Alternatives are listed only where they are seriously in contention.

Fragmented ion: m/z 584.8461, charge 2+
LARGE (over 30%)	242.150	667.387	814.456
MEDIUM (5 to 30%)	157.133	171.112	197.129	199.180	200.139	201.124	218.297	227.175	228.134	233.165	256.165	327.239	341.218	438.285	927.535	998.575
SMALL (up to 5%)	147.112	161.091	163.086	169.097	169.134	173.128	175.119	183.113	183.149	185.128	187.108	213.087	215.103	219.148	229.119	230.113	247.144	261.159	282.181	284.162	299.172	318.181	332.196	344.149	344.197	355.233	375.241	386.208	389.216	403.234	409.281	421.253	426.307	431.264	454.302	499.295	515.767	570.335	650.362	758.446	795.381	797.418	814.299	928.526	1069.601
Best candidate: VAALFPALRPGG (confidence 0.99)
Mods: none; Theoretical neutral mass: 1167.6764 Da; Bonds covered: 7 of 11; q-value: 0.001; Protein match: Sequestosome-1 (SQSTM1, Q13501); Taxon: Homo sapiens; Precursor neutral mass: 1167.678 Da; Peptide ends: one end was not made by the enzyme; Order not fixed by the main ion series: V1-A2, L8-R9, P10-G12
What each peak is:
667.387  y7
242.150  b3
814.456  y8
171.112  b2
998.575  y10
256.165  internal AAL
438.285  internal PALR
157.133  internal AL-CO
327.239  a4
233.165  internal LF-CO
927.535  y9
185.128  internal AL
570.335  y6
230.113  y3
261.159  internal LF
169.097  internal PA
650.362  y7-NH3
332.196  internal ALF
403.234  internal AALF
355.233  b4
499.295  y5
282.181  internal PAL

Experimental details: Organism: Homo sapiens. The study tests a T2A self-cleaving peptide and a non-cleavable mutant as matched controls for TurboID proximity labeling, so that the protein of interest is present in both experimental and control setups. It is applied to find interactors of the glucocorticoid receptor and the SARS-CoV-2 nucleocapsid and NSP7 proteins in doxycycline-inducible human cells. Sample conditions: material: cells; extract: streptavidin pull-down of biotinylated proteins. The sample was digested using trypsin. Spectrometer: Q Exactive HF. Fragment m/z values are singly charged equivalents where a charge could be assigned, and as recorded otherwise.